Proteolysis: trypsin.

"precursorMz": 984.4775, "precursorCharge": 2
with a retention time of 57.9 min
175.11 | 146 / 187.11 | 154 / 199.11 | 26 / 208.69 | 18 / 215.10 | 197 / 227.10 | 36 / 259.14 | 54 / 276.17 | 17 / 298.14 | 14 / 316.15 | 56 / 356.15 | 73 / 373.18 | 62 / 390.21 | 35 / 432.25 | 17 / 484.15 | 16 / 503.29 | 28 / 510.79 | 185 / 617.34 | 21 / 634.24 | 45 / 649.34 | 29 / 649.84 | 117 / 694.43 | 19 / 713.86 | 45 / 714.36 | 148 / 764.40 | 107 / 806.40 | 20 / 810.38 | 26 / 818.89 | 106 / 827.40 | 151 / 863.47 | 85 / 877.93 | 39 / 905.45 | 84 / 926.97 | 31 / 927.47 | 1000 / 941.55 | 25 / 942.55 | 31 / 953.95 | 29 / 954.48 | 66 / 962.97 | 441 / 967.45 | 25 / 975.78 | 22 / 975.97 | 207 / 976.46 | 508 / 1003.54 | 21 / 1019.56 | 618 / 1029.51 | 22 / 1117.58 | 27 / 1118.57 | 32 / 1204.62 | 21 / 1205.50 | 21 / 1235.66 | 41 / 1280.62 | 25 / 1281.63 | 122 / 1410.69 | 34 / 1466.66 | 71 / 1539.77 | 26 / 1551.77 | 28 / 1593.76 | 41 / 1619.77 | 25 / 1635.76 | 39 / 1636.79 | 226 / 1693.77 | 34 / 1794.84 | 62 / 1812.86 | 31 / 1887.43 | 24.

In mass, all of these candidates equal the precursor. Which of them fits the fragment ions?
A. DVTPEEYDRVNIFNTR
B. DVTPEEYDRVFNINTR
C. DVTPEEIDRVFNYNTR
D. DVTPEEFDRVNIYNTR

The answer is B.

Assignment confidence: confident
Assignments: [(276.17, "y2+"), (390.21, "y3+"), (503.29, "y4+"), (617.34, "y5+"), (764.40, "y6+"), (863.47, "y7+"), (1019.56, "y8+"), (649.34, "y10++"), (713.86, "y11++"), (926.97, "y15++"), (215.10, "b2+"), (316.15, "b3+"), (259.14, "y2-NH3+"), (373.18, "y3-NH3+"), (1117.58, "y9-NH3+"), (1280.62, "y10-NH3+"), (1635.76, "y13-NH3+"), (298.14, "b3-H2O+"), (187.11, "a2+"), (975.97, "p-NH3++")]